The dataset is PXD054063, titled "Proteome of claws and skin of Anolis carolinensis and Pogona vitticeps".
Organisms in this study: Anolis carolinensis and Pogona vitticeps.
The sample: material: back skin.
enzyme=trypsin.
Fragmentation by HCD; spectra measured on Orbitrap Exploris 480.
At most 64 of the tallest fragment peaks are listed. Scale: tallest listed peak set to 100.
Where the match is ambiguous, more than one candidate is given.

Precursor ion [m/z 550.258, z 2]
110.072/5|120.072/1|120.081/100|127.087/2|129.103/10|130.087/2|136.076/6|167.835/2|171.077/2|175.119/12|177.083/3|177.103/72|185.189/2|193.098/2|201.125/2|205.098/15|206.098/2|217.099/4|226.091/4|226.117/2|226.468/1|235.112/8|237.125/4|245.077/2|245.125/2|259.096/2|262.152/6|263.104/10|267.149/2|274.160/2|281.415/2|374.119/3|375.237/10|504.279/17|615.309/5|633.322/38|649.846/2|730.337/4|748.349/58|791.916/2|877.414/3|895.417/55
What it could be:
* GFFDEEISR 99%
Monoisotopic mass: 1098.4982 Da | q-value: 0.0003 | Species: Pogona vitticeps | Observed mass: 1098.501 Da | Residues the ladder does not order: G1-F2
Fragment assignments: 120.081: F immonium | 177.103: a2 | 748.349: y6 | 895.417: y7 | 633.322: y5 | 504.279: y4 | 205.098: b2 | 175.119: y1 | 375.237: y3 | 263.104: internal FD | 262.152: y2 | 615.309: y5-H2O | 730.337: y6-H2O | 374.119: internal DEE | 877.414: y7-H2O | 245.077: internal DE | 201.125: internal IS | 245.125: y2-NH3